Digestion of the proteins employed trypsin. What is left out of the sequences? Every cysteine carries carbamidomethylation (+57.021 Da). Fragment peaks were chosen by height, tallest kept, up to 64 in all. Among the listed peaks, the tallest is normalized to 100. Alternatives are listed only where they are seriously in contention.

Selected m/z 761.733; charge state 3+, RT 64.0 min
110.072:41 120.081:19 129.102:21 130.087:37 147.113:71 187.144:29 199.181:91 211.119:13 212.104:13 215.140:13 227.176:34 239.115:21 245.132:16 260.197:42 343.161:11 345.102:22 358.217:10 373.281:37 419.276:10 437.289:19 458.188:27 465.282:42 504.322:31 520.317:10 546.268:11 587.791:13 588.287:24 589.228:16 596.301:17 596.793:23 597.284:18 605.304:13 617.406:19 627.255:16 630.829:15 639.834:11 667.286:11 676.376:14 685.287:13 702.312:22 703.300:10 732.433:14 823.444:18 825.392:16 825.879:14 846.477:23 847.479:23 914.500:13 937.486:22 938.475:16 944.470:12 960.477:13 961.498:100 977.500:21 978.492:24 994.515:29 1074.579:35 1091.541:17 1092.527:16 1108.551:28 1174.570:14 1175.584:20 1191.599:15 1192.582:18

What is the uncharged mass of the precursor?
Neutral mass: 2282.177 Da; formula: (m/z − 1.00728) × 3.

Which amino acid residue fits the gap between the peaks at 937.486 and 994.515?
For a gap of 57.029, the match is glycine (G), with residue mass 57.021.

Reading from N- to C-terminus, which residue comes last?
Lysine, i.e. K.

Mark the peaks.
147.113 = y1 +K; 260.197 = y2 +I; 373.281 = y3 +L; 187.144 = y3++; 504.322 = y4 +M; 617.406 = y5 +I; 732.433 = y6 +D; 846.477 = y7 +N; 961.498 = y8 +D; 1074.579 = y9 +L; 978.492 = y17++; 227.176 = b2 +II; 465.282 = b4 +TH; 676.376 = b6 +PN; 823.444 = b7 +F; 937.486 = b8 +N; 994.515 = b9 +G; 1108.551 = b10 +N; 605.304 = b11++ +T; 129.102 = y1-H2O; 130.087 = y1-NH3; 944.470 = y8-NH3; 546.268 = b10-NH3++; 1191.599 = b11-H2O; 1192.582 = b11-NH3; 596.301 = b11-H2O++; 596.793 = b11-NH3++; 199.181 = a2; 437.289 = a4; 211.119 = internal TH-CO; 212.104 = internal PN; 215.140 = internal IT; 239.115 = internal TH; 245.132 = internal IM; 343.161 = internal LDN; 345.102 = internal DND; 358.217 = internal IML; 458.188 = internal LDND; 110.072 = imm. H; 120.081 = imm. F; 847.479 = y7 iso1

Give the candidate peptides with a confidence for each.
1. IITHPNFNGNTLDNDIMLIK [confident, 99%]

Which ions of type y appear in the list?
y1, y2, y3, y4, y5, y6, y7, y8, y9 and y17.

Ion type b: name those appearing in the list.
b2, b4, b6, b7, b8, b9, b10 and b11.

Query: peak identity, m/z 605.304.
The peak at m/z 605.304 comes from b11++, that is, the first 11 residues (IITHPNFNGNT), charge 2+.